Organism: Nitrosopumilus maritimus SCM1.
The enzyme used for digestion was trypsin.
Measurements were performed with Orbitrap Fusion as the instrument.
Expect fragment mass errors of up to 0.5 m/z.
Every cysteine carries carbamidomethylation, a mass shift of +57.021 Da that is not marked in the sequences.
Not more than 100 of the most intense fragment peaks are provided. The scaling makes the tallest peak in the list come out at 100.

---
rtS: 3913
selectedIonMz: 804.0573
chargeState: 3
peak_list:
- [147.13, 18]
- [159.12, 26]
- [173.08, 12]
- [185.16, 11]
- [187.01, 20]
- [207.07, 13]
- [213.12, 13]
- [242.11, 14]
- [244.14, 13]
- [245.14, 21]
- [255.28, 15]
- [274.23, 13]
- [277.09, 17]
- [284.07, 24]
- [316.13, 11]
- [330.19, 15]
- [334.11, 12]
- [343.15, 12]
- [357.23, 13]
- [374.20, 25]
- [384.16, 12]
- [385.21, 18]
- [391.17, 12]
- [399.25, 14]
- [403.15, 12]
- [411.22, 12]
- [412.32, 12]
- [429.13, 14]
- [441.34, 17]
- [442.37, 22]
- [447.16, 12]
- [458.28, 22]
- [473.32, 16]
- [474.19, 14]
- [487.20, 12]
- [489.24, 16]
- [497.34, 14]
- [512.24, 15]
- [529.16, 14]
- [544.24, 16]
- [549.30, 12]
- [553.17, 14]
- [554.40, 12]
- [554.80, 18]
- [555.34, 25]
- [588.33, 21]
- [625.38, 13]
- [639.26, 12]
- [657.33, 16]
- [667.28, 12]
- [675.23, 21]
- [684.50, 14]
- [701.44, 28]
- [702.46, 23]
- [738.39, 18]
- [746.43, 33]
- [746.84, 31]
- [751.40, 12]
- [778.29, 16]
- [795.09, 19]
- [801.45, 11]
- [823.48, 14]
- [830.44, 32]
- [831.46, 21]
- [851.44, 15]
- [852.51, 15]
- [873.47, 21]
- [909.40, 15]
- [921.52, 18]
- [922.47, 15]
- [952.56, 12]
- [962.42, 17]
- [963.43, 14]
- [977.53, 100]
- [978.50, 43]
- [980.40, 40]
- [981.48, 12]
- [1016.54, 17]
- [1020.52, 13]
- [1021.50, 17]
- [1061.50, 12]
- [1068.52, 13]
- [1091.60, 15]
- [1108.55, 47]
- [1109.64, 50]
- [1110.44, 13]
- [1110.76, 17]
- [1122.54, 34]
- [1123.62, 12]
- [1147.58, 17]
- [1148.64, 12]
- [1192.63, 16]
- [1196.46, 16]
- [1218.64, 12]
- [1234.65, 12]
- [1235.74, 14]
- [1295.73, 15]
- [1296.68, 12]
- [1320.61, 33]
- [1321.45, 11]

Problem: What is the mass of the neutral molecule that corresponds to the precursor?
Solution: That works out to 2409.150 Da: (m/z − 1.00728) × 3.

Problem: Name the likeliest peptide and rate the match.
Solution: SFGEMDEIAPDAGIFELDVNIK
ID confidence: confident, 99%

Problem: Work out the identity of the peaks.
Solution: 147.13 [y1+], 374.20 [y3+], 473.32 [y4+], 588.33 [y5+], 701.44 [y6+], 830.44 [y7+], 977.53 [y8+], 1147.58 [y10+], 1218.64 [y11+], 751.40 [y14++], 667.28 [b6+], 909.40 [b8+], 980.40 [b9+], 1320.61 [b13+], 357.23 [y3-NH3+], 403.15 [b4-H2O+], 778.29 [b7-H2O+], 962.42 [b9-H2O+], 207.07 [a2+], 639.26 [a6+], 831.46 [y7+ iso1], 978.50 [y8+ iso1], 981.48 [b9+ iso1], 1148.64 [y10+ iso1], 1321.45 [b13+ iso1]

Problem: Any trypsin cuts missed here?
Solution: Missed sites: 0.

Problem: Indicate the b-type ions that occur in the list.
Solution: b6, b8, b9 and b13.